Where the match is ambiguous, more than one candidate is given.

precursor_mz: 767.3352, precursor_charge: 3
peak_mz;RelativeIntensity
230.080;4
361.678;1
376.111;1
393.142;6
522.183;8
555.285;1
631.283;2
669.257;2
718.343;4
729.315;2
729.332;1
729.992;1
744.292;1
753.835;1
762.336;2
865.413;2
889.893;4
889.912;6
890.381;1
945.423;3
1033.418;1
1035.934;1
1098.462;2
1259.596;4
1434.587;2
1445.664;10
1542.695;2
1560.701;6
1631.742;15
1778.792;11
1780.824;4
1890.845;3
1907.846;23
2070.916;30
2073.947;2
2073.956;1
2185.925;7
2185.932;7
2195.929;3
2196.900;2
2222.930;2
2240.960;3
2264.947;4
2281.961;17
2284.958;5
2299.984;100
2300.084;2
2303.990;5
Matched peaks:
- y5, 555.285
- y6 +Y, 718.343
- y7 +F, 865.413
- y10 +KEH, 1259.596
- y12 +GE, 1445.664
- y13 +D, 1560.701
- y14 +A, 1631.742
- y15 +F, 1778.792
- y15++, 889.912
- y16 +E, 1907.846
- y17 +Y, 2070.916
- y18 +D, 2185.932
- y18+++, 729.315
- b2 +ND, 230.080
- b3 +Y, 393.142
- b4 +E, 522.183
- b5 +F, 669.257
- y13-H2O, 1542.695
- y16-NH3, 1890.845
- y16-H2O++, 945.423
- b3-NH3, 376.111
- precursor, 2299.984
Proposed peptide: NDYEFADGEKEHFYSSSFK
Estimated probability: 99%
Mods: none; Theoretical neutral mass: 2298.9706 Da; Matched intensity: 76%; Backbone bonds with an ion: 11 of 18; Observed mass: 2298.984 Da

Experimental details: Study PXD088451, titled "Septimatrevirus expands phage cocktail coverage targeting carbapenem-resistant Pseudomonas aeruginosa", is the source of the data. The peptides come from proteins digested with trypsin. The spectra were recorded on timsTOF HT.